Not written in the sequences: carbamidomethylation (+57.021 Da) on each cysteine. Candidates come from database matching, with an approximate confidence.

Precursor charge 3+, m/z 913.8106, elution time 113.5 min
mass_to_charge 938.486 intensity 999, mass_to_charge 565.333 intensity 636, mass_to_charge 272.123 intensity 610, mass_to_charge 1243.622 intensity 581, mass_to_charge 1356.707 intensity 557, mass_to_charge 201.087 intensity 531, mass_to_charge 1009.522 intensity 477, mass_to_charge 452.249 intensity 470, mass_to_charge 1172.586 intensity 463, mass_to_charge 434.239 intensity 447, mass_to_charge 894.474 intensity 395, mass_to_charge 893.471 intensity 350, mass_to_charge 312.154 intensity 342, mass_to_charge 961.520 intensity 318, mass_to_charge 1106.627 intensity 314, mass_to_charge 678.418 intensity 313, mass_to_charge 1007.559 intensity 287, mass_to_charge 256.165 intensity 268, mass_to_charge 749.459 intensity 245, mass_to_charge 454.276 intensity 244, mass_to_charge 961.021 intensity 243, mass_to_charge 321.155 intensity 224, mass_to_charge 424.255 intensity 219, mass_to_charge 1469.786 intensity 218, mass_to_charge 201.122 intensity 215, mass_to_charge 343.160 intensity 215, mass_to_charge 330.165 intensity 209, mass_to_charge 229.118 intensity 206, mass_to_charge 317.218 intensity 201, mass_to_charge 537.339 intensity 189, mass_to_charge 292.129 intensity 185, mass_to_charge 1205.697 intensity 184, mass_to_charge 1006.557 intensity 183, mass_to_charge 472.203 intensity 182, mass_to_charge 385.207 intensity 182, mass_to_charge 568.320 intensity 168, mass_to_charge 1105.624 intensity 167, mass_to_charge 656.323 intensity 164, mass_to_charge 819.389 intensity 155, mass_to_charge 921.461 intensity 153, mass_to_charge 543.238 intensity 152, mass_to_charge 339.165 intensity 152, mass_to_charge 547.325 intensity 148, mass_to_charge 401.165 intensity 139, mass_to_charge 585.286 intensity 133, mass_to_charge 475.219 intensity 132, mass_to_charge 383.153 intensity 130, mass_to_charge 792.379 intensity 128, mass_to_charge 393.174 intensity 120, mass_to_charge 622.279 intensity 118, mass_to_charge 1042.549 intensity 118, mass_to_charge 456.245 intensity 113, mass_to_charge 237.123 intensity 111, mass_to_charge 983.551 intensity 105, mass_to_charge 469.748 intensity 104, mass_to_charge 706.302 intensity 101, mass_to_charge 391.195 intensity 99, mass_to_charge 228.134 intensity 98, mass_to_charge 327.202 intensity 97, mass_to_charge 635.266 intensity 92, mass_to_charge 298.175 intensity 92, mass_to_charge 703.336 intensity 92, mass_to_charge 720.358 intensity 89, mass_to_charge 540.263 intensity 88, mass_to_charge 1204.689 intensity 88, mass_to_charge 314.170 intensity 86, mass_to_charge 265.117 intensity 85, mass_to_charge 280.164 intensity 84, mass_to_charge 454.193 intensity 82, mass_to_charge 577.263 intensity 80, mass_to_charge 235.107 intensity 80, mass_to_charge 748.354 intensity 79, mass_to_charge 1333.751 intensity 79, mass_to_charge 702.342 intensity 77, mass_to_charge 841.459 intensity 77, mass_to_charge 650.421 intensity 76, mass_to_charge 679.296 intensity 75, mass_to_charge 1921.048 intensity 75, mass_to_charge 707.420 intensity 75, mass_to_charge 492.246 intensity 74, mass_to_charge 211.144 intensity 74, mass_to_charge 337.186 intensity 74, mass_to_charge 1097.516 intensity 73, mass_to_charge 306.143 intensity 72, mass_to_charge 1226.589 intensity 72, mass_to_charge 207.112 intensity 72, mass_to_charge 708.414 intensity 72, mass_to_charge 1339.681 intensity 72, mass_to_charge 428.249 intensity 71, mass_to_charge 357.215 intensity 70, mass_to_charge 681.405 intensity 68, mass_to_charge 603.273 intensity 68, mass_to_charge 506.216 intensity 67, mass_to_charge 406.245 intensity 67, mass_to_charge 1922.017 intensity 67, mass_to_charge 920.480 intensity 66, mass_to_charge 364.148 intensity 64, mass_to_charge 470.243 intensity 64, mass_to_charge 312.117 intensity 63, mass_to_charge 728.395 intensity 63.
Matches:
- AIAEAEAYPGPSLIIAYAPCINHGIK - 0.99
Modifications: only the fixed ones
Theoretical neutral mass: 2738.4102 Da
Backbone bonds with an ion: 16 of 25
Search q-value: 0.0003
Precursor neutral mass: 2738.410 Da
Fragment ions: 938.486 (y8) | 565.333 (PGPSLI internal) | 272.123 (AEA internal) | 1243.622 (y11) | 1356.707 (y12) | 1009.522 (y9) | 452.249 (PGPSL internal) | 1172.586 (y10) | 961.520 (y18++ iso1) | 256.165 (b3) | 454.276 (y4) | 961.021 (y18++) | 1469.786 (y13) | 317.218 (y3) | 385.207 (b4) | 568.320 (y5) | 656.323 (b7) | 819.389 (b8) | 921.461 (y8-NH3) | 339.165 (PGPS internal) | 401.165 (AEAE internal) | 585.286 (b6) | 622.279 (PCINH internal) | 1042.549 (y19++) | 456.245 (b5) | 469.748 (y8++) | 298.175 (PSL internal) | 314.170 (IAE internal) | 280.164 (PSL-H2O internal) | 679.296 (PCINHG internal) | 1921.048 (y18) | 306.143 (AYA internal) | 1226.589 (y11-NH3) | 1339.681 (y12-NH3) | 428.249 (a5) | 357.215 (a4) | 681.405 (y6) | 364.148 (EAY internal)
Another precursor seems to contribute: DLTYQVVLGEYNLAVK [z=2] - 229.118 (b2) | 330.165 (b3) | 720.358 (b6) | 893.471 (y8) | 1006.557 (y9) | 1105.624 (y10) | 1204.689 (y11)

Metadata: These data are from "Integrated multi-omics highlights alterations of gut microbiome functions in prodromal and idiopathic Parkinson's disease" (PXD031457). Experimental condition: organism: human gut metagenome; material: feces. Proteins were proteolysed with trypsin. What were the spectra measured on? Q Exactive HF.